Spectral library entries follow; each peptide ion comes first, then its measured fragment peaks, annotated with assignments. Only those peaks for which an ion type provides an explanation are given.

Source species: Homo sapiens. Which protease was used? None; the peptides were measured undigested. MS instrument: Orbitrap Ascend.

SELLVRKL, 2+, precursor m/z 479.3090
132.102 : 0.121 = y1;
189.087 : 0.345 = a2;
217.082 : 0.336 = b2;
330.166 : 0.154 = b3;
416.299 : 0.081 = y3;
515.367 : 0.363 = y4;
628.451 : 0.527 = y5;
741.535 : 0.917 = y6;
826.517 : 0.090 = b7;
957.615 : 1.000 = parent
Estimated probability: 98%

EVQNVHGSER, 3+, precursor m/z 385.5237
110.071 : 0.140 = Imm-H;
175.119 : 0.128 = y1;
201.123 : 0.136 = a2;
211.108 : 0.052 = b2-H2O;
339.166 : 0.026 = b3-H2O;
342.674 : 0.033 = y6(2+);
391.189 : 0.061 = y3;
448.216 : 0.522 = y4;
454.721 : 0.133 = y8-H2O(2+);
585.275 : 1.000 = y5;
684.345 : 0.067 = y6;
798.385 : 0.165 = y7;
909.418 : 0.613 = y8-NH3
Estimated probability: 99%

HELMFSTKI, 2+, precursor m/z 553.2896
110.071 : 0.895 = Imm-H;
120.081 : 1.000 = Imm-F;
260.197 : 0.247 = y2;
267.109 : 0.656 = b2;
511.235 : 0.298 = b4;
658.303 : 0.373 = b5;
727.325 : 0.251 = b6-H2O;
828.377 : 0.289 = b7-H2O;
839.473 : 0.357 = y7;
846.385 : 0.243 = b7;
968.508 : 0.424 = y8;
974.474 : 0.282 = b8
Estimated probability: 99%

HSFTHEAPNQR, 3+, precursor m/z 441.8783
110.071 : 0.767 = Imm-H;
141.102 : 0.348 = internal AP-CO;
169.097 : 0.104 = internal AP;
175.119 : 0.204 = y1;
225.098 : 0.125 = b2;
249.128 : 0.110 = y4-NH3(2+);
257.641 : 0.277 = y4(2+);
296.637 : 0.087 = b5-H2O(2+);
305.641 : 0.261 = b5(2+);
361.155 : 0.150 = b6-H2O(2+);
455.205 : 0.148 = b4-H2O;
497.246 : 0.123 = y4-NH3;
514.273 : 1.000 = y4;
585.312 : 0.522 = y5;
593.784 : 0.211 = y10(2+);
711.322 : 0.292 = a6;
714.352 : 0.379 = y6;
739.317 : 0.750 = b6;
810.350 : 0.396 = b7
Estimated probability: 99%

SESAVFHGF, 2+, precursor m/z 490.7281
110.071 : 0.137 = Imm-H;
120.081 : 0.444 = Imm-F;
166.086 : 0.126 = y1;
189.087 : 0.721 = a2;
217.082 : 0.419 = b2;
286.104 : 0.123 = b3-H2O;
357.141 : 0.096 = b4-H2O;
360.167 : 0.414 = y3;
507.236 : 0.280 = y4;
606.305 : 0.250 = y5;
677.342 : 0.172 = y6;
764.373 : 1.000 = y7
Estimated probability: 99%